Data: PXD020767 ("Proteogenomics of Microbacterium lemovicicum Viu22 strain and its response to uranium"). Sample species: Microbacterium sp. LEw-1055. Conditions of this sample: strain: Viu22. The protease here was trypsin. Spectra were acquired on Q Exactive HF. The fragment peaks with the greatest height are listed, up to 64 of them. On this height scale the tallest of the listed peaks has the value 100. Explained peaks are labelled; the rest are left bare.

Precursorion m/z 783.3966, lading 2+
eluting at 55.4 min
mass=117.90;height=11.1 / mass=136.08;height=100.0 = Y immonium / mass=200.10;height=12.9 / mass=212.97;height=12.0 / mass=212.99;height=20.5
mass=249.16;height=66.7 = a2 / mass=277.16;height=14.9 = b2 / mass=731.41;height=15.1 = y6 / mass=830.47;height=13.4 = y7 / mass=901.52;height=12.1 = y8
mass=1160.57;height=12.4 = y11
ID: YLESGDAVTVEQVR
Chance of being right: 90%
Modifications: none
Elemental formula: C67H108N18O25
Monoisotopic mass: 1564.7733 Da
Precursor error: +3.4 ppm
Share of listed intensity explained: 81%
Backbone bonds with an ion: 5 of 13
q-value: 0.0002